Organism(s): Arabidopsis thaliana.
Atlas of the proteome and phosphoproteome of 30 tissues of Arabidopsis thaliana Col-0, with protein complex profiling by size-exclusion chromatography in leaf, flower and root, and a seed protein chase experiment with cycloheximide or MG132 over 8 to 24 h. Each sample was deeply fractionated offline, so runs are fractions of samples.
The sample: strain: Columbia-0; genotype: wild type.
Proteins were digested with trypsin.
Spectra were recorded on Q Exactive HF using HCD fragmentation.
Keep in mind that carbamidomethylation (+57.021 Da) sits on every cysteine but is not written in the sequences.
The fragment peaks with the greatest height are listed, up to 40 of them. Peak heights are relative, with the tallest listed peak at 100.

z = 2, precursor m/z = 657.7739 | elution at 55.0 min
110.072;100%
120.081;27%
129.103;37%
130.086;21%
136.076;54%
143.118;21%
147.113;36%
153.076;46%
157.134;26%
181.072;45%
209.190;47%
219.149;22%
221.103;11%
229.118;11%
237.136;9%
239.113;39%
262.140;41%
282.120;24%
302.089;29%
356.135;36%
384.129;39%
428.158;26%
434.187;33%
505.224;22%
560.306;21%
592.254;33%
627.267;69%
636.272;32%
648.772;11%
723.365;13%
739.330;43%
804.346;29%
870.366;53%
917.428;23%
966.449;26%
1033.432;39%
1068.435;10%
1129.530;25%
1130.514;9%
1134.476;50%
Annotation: y1 +K 147.11, y2 +D 262.14, y4 +GD 434.19, y5 +A 505.22, y6 +S 592.25, y7 +F 739.33, y8 +M 870.37, y9 +Y 1033.43, y10 +T 1134.48, b1 +(carb)-H 181.07, b2 +T 282.12, y1-H2O 129.10, y1-NH3 130.09, a1 153.08, prec-H2O++ 648.77, imm H 110.07, imm F 120.08, imm Y 136.08
Top hit: (carb)-HTYMFSAGDDK, 0.90
Mods: carbamylation on the N-terminus; Chemical formula: C56H79N15O20S; Mass error: -1.1 ppm; Matched intensity: 56%; Backbone bonds with an ion: 9 of 10; Precursor neutral mass: 1313.533 Da